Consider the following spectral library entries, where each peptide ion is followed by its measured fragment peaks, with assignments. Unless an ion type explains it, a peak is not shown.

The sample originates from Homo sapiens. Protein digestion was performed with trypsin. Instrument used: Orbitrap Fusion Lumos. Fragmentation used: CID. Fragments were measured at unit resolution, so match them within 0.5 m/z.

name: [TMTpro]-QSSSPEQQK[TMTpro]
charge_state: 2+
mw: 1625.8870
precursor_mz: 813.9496
[805.2,999] p-H2O++
[933.6,949] y(5)+
[694.4,632] b(4)+
[1194.6,576] y(8)+
[707.4,485] y(3)+
[1020.6,479] y(6)+
[920.5,460] b(6)+
[451.3,416] y(1)+
[579.5,399] y(2)+ or a(3)+
[1048.6,343] b(7)+
[433.5,298] b(1)+
[1176.8,281] b(8)+ or y(8)-H2O+
[520.2,213] b(2)+
[1195.4,205] y(8)+ isotope
[607.3,202] b(3)+
[676.4,161] b(4)-H2O+
[791.4,123] b(5)+
[1107.5,118] y(7)+
[562.3,81] y(2)-NH3+
[836.5,50] y(4)+
[492.4,48] a(2)+
[502.4,41] b(2)-H2O+
[1049.6,39] b(7)+ isotope
ID confidence: near certain

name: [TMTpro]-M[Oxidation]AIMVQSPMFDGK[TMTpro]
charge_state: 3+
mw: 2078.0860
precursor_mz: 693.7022
[499.9,999] y(6)++
[541.3,785] b(7)++
[543.4,635] y(7)++
[508.4,623] y(2)+
[1081.7,583] b(7)+
[451.4,532] y(1)+
[623.4,487] y(3)+
[728.9,474] b(10)++
[998.7,462] y(6)+
[994.5,412] b(6)+
[655.4,274] b(9)++
[767.4,254] b(4)+
[770.5,250] y(4)+
[866.4,242] b(5)+
[636.4,172] b(3)+
[624.4,153] y(3)+ isotope
[509.4,130] y(2)+ isotope
ID confidence: near certain